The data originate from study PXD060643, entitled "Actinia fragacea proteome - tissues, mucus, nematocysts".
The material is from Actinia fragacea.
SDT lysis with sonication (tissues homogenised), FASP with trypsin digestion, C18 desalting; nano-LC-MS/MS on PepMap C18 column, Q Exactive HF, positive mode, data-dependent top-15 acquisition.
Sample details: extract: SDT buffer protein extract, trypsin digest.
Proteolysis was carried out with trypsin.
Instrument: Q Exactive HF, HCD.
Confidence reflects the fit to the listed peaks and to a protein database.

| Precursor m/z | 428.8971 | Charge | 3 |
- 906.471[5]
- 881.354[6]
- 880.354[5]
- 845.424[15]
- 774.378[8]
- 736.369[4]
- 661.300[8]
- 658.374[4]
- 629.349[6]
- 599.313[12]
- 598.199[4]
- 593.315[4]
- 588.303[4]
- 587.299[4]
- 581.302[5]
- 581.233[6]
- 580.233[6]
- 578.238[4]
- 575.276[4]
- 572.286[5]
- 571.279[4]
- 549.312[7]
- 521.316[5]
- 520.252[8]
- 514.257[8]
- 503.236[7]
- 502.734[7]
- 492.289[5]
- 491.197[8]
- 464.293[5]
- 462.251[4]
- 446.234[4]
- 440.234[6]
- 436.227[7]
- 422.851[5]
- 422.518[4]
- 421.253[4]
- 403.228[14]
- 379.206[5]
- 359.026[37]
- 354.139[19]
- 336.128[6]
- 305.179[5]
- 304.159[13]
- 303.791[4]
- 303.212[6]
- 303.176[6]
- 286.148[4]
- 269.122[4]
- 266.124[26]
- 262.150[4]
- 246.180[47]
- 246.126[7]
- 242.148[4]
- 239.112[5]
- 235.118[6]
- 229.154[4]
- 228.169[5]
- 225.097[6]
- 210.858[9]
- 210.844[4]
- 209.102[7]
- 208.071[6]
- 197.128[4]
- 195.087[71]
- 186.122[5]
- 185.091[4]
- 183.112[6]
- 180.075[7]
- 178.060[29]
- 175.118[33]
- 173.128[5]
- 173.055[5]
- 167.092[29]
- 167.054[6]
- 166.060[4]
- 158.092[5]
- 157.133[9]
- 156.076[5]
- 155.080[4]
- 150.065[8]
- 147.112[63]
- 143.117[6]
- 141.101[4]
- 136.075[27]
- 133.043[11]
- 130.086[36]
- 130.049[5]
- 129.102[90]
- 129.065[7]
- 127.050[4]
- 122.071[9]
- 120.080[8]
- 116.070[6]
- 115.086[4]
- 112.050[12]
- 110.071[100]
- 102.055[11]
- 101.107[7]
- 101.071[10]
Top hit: GHALGLHHTDVK 99%
Modified residues: none | Molecular formula: C56H89N19O16 | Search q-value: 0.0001 | Observed mass: 1283.669 Da | Cleavage: one end was not made by the enzyme | Residues the ladder does not order: G1-H2, T9-D10
Identified fragments:
147.112 → y1
246.180 → y2
462.251 → y4
599.313 → y5
736.369 → y6
906.471 → y8
195.087 → b2
266.124 → b3
379.206 → b4
436.227 → b5
549.312 → b6
520.252 → b10++
129.102 → y1-H2O
130.086 → y1-NH3
228.169 → y2-H2O
229.154 → y2-NH3
581.302 → y5-H2O
167.092 → a2
521.316 → a6
242.148 → internal ALG
336.128 → internal HTD-H2O
354.139 → internal HTD
421.253 → internal LGLH
491.197 → internal HHTD
101.107 → imm K
110.071 → imm H